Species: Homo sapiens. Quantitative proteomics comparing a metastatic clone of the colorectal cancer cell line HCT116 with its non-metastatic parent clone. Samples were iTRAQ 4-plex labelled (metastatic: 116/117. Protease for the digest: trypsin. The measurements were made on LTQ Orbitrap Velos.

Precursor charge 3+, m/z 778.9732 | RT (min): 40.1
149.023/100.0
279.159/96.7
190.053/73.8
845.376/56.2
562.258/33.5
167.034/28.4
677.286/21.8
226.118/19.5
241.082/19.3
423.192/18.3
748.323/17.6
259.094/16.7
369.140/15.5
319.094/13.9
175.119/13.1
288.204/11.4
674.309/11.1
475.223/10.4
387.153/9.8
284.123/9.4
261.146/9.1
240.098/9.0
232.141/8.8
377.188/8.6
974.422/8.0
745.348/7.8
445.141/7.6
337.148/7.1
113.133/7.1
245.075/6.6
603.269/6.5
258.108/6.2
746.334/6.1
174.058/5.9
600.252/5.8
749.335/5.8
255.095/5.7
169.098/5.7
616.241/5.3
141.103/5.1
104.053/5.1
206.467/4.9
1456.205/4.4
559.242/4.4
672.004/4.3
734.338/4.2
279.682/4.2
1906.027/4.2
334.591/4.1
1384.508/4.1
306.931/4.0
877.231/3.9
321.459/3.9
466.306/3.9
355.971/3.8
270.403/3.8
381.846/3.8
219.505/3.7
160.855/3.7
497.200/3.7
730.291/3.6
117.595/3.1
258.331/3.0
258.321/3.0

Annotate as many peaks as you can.
175.119 is y1 +R, 232.141 is y2 +G, 475.223 is y5 +GGE, 562.258 is y6 +S, 677.286 is y7 +D, 748.323 is y8 +A, 845.376 is y9 +P, 423.192 is y9++, 974.422 is y10 +E, 190.053 is b1 +[Acetyl]-M[Oxidation], 319.094 is b2 +E, 255.095 is b2-CH4SO, 284.123 is int(PAD), 369.140 is int(EEQ-H2O), 387.153 is int(EEQ), 104.053 is Imm-M

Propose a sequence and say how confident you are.
[Acetyl]-M[Oxidation]EEQPQMQDADEPADSGGEGR - 95%

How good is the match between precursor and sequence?
Error in ppm: -1.5 (calculated m/z 778.9744).

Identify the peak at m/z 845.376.
It is y9 at m/z 845.376: the last 9 residues (PADSGGEGR), charge 1+.